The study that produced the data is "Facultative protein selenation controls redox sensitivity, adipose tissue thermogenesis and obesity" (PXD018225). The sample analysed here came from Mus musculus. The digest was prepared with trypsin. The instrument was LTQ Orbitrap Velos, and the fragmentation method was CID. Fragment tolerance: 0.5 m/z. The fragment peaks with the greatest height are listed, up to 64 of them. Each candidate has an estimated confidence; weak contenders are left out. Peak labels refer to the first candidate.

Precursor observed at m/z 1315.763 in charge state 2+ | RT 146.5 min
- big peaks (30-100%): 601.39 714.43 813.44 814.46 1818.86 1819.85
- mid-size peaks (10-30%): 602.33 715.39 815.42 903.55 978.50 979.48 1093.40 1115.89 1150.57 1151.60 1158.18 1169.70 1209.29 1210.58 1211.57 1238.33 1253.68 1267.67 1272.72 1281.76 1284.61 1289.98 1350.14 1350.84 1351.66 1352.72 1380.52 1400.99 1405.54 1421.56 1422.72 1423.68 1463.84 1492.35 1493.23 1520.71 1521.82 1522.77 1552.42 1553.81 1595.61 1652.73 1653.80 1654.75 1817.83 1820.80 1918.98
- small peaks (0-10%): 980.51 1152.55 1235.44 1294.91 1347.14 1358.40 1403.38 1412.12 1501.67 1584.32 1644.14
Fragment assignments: 978.50: y7; 1150.57: y9 +GD; 1421.56: y12 +ASI; 1817.83: y16; 601.39: b3 +[+229.1629]-QQD; 714.43: b4 +I; 813.44: b5 +V; 1652.73: b14; 979.48: b7-H2O; 1463.84: b12-NH3; 1093.40: y8 or b8-NH3; 1520.71: y13 or b13-NH3; 715.39: b4 isotope
Call: [+229.1629]-QQDIVPSLVASIGDTTSSLLK[+229.1629]
Reliability: 99%
Chemical formula: C110[13C]8H202N26[15N]2O38
Share of listed intensity explained: 25%
Bonds covered: 6 of 20
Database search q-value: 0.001
Measured neutral mass: 2629.511 Da
Order taken from the database: Q1-D3, P6-V9, A10-I12, G13-D14, T15-K21